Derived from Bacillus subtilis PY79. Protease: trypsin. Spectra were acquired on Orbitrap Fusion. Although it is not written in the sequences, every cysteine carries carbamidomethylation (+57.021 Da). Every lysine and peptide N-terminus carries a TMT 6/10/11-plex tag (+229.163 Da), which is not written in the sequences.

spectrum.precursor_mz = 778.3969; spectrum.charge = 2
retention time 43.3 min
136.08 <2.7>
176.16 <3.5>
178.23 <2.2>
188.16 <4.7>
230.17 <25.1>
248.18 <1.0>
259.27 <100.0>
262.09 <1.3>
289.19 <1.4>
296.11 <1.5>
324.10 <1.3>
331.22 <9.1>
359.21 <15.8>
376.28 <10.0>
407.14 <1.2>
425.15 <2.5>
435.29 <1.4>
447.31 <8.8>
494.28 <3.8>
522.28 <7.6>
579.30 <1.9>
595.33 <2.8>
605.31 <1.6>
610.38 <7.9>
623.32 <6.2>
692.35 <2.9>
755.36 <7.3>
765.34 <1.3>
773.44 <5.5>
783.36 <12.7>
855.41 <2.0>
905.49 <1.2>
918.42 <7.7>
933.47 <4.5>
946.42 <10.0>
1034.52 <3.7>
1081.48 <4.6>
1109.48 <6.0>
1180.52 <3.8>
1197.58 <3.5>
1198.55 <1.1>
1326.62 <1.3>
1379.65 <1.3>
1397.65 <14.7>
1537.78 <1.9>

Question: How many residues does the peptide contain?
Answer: The peptide has 8 residues.

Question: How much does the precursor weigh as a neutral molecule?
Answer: In daltons, 1554.779, from (m/z − 1.00728) × 2.

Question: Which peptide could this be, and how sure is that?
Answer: EYTCYYAK
Posterior probability: 99%

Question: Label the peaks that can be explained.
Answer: intact tag at 230.17; b(1) at 359.21; b(4) at 783.36; y(1) at 376.28; b(5) at 946.42; a(1) at 331.22; y(2) at 447.31; y(3) at 610.38; a(5) at 918.42; b(2) at 522.28; a(4) at 755.36; b(3) at 623.32; b(6) at 1109.48; y(4) at 773.44; a(6) at 1081.48; y(5) at 933.47; b(7) at 1180.52; a(2) at 494.28; y(6) at 1034.52; y(7) at 1197.58; a(3) at 595.33; imm(Y) at 136.08; internal-YTC at 425.15; b(3)-18 at 605.31; b(4)-18 at 765.34; internal-YTC-18 at 407.14